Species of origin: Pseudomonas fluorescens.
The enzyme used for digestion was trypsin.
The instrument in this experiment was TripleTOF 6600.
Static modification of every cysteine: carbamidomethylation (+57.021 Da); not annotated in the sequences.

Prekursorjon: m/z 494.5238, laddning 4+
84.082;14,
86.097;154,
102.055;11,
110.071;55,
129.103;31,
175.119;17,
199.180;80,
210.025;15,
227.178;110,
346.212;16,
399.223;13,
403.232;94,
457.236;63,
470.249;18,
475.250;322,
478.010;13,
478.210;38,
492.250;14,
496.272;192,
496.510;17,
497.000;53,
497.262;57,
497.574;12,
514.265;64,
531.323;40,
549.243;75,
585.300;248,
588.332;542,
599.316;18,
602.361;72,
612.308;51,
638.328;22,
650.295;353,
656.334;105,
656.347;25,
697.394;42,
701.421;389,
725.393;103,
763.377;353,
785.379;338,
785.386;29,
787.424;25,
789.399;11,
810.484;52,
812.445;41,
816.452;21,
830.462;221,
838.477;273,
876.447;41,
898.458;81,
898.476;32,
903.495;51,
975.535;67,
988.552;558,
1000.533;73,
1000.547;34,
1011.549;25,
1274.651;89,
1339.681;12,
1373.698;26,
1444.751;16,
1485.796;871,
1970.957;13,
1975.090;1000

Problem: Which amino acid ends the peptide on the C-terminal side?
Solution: Residue: arginine (R).

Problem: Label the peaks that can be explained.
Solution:
84.082,Imm-K-NH3
86.097,Imm-L/I
102.055,Imm-E
110.071,Imm-H
175.119,y1
403.232,y3
531.323,y4
602.361,y5
612.308,b6
697.394,a7
701.421,y6
725.393,b7
810.484,a8
816.452,y7
838.477,b8
903.495,y8
975.535,b9
1000.547,y9
1274.651,b12
1373.698,b13
1444.751,b14

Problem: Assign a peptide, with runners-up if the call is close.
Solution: [Gln->pyro-Glu]-QLRGSSLLHPSDVAKVER
Match confidence: confident, 99%

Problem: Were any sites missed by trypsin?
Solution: Number missed: 2, directly after R3 and K15.

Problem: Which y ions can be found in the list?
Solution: y1, y3, y4, y5, y6, y7, y8 and y9.

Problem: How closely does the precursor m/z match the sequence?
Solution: The calculated m/z equals 494.5234; accordingly, the error equals +0.7 ppm.